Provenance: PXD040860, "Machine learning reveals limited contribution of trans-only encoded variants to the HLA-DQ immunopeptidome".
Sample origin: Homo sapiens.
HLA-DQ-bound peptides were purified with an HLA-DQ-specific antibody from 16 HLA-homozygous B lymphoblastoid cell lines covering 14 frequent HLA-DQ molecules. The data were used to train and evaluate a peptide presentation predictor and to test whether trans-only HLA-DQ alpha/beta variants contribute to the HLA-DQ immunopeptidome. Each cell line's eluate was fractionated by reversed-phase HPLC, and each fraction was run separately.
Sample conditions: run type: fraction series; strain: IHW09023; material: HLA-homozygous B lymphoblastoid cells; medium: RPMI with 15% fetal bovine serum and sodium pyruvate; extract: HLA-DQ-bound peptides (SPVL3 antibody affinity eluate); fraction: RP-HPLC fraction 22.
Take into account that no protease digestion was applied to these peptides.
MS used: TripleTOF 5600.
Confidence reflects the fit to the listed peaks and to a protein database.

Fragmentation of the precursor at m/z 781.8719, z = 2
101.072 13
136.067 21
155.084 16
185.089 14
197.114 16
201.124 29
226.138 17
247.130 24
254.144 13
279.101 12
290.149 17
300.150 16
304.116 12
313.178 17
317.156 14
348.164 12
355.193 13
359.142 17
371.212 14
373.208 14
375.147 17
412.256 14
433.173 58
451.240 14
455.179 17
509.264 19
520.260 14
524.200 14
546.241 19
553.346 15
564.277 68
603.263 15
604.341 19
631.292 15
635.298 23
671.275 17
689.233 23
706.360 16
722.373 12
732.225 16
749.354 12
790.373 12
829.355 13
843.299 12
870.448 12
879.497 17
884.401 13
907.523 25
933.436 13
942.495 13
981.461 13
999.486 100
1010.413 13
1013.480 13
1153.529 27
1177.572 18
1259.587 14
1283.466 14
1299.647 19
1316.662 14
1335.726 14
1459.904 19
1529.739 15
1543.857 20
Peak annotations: 247.130 y2 +DL | 564.277 y5 +PGY | 1010.413 y9 | 185.089 b2 +SP | 553.346 b6 | 870.448 b9 +SDD | 999.486 b10 +E | 1153.529 b12 +PG | 1316.662 b13 +Y | 546.241 y5-H2O | 981.461 b10-H2O | 433.173 int PGYD
Peptide call: SPGVVISDDEPGYDL, 90%
Modified residues: none; Molecular formula: C68H103N15O27; Calculated mass: 1561.7148 Da; Intensity explained: 31%; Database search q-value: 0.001; Protein's organism: Homo sapiens; Observed mass: 1561.729 Da; Order taken from the database: S1-P2, G3-I6, S7-D9, P11-G12, D14-L15